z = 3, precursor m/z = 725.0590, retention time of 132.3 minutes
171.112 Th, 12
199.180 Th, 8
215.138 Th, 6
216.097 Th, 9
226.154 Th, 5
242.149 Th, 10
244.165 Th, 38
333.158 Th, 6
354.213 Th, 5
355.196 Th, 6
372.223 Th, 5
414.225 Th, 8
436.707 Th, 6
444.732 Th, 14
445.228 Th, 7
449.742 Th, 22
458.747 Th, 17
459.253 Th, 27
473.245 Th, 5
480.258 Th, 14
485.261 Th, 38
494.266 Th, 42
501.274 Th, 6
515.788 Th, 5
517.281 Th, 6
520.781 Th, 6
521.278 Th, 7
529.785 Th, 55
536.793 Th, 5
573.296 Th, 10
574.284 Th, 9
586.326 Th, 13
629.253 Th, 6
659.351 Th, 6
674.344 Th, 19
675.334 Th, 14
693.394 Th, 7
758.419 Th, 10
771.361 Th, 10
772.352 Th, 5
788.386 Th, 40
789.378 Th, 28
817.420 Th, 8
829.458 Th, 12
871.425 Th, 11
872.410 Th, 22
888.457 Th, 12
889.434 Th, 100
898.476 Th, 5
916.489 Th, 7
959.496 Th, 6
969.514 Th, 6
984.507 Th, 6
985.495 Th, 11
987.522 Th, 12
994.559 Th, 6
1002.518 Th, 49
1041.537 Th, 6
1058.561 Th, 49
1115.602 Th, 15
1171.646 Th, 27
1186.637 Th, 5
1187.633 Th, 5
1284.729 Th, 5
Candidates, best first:
* AVAIM[+15.9949]K[+57.0215]AASAALITNTNSQPK - 0.70
Fragment assignments: 171.112: b2, 215.138: IT internal, 216.097: TN internal, 226.154: y2-H2O, 242.149: b3, 244.165: y2, 333.158: M[+15.9949]K[+57.0215] internal, 354.213: y3-H2O, 355.196: y3-NH3, 372.223: y3, 436.707: y8-NH3++, 449.742: b9-H2O++, 458.747: b9++, 459.253: y4, 485.261: b10-H2O++, 494.266: b10++, 517.281: AIM[+15.9949]K[+57.0215] internal, 520.781: b11-H2O++, 521.278: b11-H2O++ M+1, 529.785: b11++, 573.296: y5, 586.326: b12++, 674.344: y6, 693.394: b14++, 758.419: b7, 771.361: y7-NH3, 788.386: y7, 829.458: b8, 871.425: y8-H2O, 872.410: y8-NH3, 889.434: y8, 898.476: b9-H2O, 916.489: b9, 969.514: b10-H2O, 984.507: y9-H2O, 985.495: y9-NH3, 987.522: b10, 994.559: b11-CH4SO, 1002.518: y9, 1041.537: b11-NH3, 1058.561: b11, 1115.602: y10, 1171.646: b12, 1186.637: y11, 1187.633: y11 M+1, 1284.729: b13

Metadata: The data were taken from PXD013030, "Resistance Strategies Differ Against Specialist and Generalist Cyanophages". Experimental condition: organism: Synechococcus; treatment: cyanophage infection. Protease: trypsin. Fragmentation: HCD; instrument: Q Exactive.